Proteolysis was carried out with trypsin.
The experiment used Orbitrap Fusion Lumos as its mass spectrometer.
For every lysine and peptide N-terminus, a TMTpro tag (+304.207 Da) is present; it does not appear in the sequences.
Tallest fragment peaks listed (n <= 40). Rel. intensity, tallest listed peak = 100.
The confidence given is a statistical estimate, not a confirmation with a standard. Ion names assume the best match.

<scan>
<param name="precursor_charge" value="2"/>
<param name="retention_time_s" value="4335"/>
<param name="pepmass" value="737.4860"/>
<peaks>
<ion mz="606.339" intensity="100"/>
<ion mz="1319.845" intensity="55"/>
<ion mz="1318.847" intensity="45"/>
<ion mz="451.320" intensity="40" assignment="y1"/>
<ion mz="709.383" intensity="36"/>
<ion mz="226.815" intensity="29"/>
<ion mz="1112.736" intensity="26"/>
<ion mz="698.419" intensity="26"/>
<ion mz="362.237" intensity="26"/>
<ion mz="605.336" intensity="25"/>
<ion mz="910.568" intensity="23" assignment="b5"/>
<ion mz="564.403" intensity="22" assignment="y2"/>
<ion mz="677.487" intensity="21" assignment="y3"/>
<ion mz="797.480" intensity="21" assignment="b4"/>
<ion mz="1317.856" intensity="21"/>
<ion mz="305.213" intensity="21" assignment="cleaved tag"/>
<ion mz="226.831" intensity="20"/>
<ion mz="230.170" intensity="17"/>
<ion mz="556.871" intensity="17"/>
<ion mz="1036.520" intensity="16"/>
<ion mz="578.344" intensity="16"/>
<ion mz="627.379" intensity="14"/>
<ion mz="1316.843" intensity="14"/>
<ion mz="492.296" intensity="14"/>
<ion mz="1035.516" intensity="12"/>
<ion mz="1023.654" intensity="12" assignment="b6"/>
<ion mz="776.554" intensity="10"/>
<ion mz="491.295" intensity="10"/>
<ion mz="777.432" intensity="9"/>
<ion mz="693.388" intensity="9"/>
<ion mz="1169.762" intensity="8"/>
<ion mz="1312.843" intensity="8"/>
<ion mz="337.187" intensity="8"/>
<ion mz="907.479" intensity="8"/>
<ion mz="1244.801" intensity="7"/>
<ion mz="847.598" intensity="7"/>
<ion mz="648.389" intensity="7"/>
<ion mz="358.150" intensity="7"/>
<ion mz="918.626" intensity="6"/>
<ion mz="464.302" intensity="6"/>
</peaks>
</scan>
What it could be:
1. HLLELIK - possible, 40%
2. HILELLK - possible, 40%
3. something unlisted - unlikely, 20%
Mass alone cannot separate the I and L versions.